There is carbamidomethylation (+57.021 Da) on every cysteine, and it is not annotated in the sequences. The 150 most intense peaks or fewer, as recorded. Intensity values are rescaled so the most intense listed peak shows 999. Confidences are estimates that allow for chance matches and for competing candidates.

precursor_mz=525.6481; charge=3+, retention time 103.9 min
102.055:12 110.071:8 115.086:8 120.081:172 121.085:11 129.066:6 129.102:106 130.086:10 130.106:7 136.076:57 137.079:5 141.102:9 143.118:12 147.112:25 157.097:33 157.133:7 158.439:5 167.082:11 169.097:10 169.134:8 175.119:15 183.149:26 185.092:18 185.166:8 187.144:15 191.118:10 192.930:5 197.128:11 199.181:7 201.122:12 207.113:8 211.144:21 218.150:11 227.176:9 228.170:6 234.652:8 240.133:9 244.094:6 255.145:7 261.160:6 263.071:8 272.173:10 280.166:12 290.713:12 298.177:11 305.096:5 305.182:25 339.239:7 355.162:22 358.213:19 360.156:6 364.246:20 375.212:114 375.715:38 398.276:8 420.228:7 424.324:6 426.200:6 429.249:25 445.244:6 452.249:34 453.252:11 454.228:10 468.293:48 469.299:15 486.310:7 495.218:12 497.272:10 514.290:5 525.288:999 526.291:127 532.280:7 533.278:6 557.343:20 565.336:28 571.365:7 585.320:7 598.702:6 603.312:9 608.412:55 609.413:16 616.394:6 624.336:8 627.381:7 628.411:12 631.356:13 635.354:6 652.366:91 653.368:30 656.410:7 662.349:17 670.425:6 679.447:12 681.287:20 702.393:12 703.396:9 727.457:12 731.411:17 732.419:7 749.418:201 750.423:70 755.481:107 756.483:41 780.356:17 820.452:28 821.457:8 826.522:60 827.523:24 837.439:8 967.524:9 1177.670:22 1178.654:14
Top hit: VGLKPLFAPSIFSAK - 99%
Modifications: none | Elemental formula: C77H123N17O18 | Calculated mass: 1573.9232 Da | Precursor error: -0.5 ppm | Cleavages seen: 11 of 14 | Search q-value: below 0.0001 | Protein match: Hydrolase (RL1064, Q1MKE4) | Location: 121-135 | Species: Rhizobium johnstonii
Fragment annotation: imm F (120.081) | imm F iso1 (121.085) | a2 (129.102) | y1-NH3 (130.086) | a2 iso1 (130.106) | internal-AP-CO (141.102) | y1 (147.112) | b2 (157.097) | internal-PS-H2O (167.082) | internal-AP (169.097) | internal-PL-CO (183.149) | internal-PS (185.092) | y2-NH3 (201.122) | internal-PL (211.144) | y2 (218.150) | internal-LF (261.160) | internal-PSI-H2O (280.166) | internal-PSI (298.177) | y3 (305.182) | internal-LKP (339.239) | internal-PLF (358.213) | y7++ (375.212) | y7++ iso1 (375.715) | b4 (398.276) | internal-PLFA (429.249) | internal-PSIF (445.244) | y4 (452.249) | y4 iso1 (453.252) | internal-KPLF (486.310) | internal-PSIFS (532.280) | y5 (565.336) | internal-PSIFSA (603.312) | b6 (608.412) | b6 iso1 (609.413) | y6 (652.366) | y6 iso1 (653.368) | y7-H2O (731.411) | y7-H2O iso1 (732.419) | y7 (749.418) | y7 iso1 (750.423) | b7 (755.481) | b7 iso1 (756.483) | y8 (820.452) | y8 iso1 (821.457) | b8 (826.522) | b8 iso1 (827.523) | y9 (967.524) | y11 (1177.670)

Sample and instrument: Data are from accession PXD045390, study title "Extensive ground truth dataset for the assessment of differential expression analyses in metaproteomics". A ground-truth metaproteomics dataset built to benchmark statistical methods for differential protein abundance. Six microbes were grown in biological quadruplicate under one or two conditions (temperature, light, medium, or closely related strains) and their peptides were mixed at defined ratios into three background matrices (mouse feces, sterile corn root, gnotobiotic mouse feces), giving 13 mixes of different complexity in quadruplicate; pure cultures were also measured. FASP (pure cultures, matrix 1) or S-Trap (matrices 2, 3) lysis and tryptic digestion, C18 desalting; peptides mixed at defined ratios; 1 µg on 75 cm C18 nanoLC, 140 min gradient, Orbitrap Exploris 480 DDA top15. Proteins were proteolysed with trypsin. Acquired on Orbitrap Exploris 480 with HCD.